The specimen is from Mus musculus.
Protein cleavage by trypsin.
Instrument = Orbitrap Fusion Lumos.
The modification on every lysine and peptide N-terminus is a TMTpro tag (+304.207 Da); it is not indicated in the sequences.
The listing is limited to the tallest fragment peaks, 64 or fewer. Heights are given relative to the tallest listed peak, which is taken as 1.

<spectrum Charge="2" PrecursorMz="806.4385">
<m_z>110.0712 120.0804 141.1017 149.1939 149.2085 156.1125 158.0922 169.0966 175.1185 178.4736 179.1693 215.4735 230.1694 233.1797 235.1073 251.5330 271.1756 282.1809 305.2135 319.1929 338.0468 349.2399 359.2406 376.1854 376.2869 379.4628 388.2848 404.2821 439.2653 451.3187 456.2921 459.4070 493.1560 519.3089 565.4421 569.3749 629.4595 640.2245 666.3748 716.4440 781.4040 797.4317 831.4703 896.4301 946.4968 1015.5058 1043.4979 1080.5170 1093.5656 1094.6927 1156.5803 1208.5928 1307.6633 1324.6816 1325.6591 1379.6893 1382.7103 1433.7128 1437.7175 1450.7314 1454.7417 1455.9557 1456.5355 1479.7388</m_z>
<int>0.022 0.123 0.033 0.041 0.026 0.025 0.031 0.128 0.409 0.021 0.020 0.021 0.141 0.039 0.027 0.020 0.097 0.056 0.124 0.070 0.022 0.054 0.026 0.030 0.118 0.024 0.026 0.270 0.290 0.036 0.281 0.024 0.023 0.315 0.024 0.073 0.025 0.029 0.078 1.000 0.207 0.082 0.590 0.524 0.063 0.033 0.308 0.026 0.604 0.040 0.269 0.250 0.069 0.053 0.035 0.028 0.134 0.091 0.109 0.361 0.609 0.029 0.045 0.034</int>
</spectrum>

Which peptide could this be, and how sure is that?
VDFDDFLPAIR
ID confidence: almost certain

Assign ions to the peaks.
m/z 120.0804: Imm-F
m/z 141.1017: int. PA-28
m/z 158.0922: y1-17
m/z 169.0966: int. PA
m/z 175.1185: y1
m/z 271.1756: y2-17
m/z 282.1809: int. LPA
m/z 305.2135: cleaved tag
m/z 359.2406: y3
m/z 376.1854: int. DFL
m/z 376.2869: a1
m/z 404.2821: b1
m/z 439.2653: y4-17
m/z 456.2921: y4
m/z 493.1560: int. DFDD
m/z 519.3089: b2
m/z 569.3749: y5
m/z 666.3748: b3
m/z 716.4440: y6
m/z 781.4040: b4
m/z 797.4317: precursor-18^2
m/z 831.4703: y7
m/z 896.4301: b5
m/z 946.4968: y8
m/z 1015.5058: a6
m/z 1043.4979: b6
m/z 1093.5656: y9
m/z 1156.5803: b7
m/z 1208.5928: y10
m/z 1324.6816: b9

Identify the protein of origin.
Myosin XVIIIb (Myo18b, E9PV66), residues 2478 to 2488.

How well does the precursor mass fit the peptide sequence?
The calculated value is m/z 806.4387, and the resulting error is -0.3 ppm.

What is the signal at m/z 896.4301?
The annotation at m/z 896.4301 is b5, which stands for the first 5 residues (VDFDD), charge 1+.

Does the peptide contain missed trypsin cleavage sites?
No missed cleavages.